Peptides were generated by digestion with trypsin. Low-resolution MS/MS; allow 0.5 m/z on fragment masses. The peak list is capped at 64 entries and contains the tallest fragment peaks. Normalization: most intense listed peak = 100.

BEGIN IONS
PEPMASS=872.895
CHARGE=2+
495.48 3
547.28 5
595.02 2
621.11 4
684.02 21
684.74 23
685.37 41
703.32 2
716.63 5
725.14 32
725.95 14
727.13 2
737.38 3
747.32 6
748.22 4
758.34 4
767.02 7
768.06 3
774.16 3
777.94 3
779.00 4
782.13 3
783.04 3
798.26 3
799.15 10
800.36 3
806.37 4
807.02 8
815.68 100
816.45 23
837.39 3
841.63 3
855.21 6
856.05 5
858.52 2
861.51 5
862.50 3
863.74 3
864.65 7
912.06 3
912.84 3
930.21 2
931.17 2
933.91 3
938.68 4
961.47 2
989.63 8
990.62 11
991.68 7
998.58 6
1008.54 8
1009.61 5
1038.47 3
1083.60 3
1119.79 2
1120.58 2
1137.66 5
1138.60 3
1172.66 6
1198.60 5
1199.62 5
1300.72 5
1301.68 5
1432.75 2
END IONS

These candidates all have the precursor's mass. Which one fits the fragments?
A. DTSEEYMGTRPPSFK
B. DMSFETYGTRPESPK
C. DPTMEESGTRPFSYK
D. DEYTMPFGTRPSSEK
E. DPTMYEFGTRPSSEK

(E)
Per candidate, the matched b and y ions number 5 for A, 3 for B, 5 for C, 7 for D and 11 for E.

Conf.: 99%
Fragment ions: 547.28: y5, 685.37: y6-H2O, 737.38: b6, 815.68: y14^2+, 861.51: y8, 862.50: y8 isotope, 990.62: y9-H2O, 991.68: y9-H2O isotope, 1008.54: y9, 1009.61: y9 isotope, 1137.66: y10, 1138.60: y10 isotope, 1198.60: b10, 1199.62: b10 isotope, 1300.72: y11, 1301.68: y11 isotope